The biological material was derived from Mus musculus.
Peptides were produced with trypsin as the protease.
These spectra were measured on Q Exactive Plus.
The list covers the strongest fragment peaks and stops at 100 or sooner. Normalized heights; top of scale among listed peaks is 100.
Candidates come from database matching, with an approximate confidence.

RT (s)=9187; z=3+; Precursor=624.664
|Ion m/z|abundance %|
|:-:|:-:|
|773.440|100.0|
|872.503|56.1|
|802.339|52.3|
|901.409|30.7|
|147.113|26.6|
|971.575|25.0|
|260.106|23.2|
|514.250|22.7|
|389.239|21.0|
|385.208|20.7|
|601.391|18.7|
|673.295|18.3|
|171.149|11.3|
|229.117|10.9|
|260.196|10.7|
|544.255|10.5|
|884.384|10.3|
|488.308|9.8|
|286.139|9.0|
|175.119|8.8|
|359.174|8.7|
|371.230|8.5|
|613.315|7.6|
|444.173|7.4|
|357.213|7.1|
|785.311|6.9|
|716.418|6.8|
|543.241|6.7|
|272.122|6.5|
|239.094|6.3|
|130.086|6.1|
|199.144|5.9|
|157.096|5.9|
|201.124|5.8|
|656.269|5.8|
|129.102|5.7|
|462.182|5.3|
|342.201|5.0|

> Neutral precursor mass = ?
That works out to 1870.970 Da: (m/z − 1.00728) × 3.

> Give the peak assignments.
147.11 y1, 260.20 y2, 389.24 y3, 488.31 y4, 601.39 y5, 716.42 y6, 773.44 y7, 872.50 y8, 971.58 y9, 260.11 b2, 359.17 b3, 544.26 b5, 673.30 b6, 802.34 b7, 901.41 b8, 129.10 y1-18, 130.09 y1-17, 371.23 y3-18, 656.27 b6-17, 785.31 b7-17, 884.38 b8-17, 157.10 VG internal, 171.15 VV-28 internal, 199.14 VV internal, 201.12 EV-28 internal, 229.12 EV internal, 272.12 VGD internal, 286.14 GDL internal, 342.20 LVE internal, 385.21 VGDL internal, 444.17 NAEE internal

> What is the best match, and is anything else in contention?
MQVNAEEVVVGDLVEIK (99%)

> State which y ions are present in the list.
y1, y2, y3, y4, y5, y6, y7, y8 and y9.

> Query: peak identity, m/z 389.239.
m/z 389.239 is y3: the last 3 residues (EIK), charge 1+.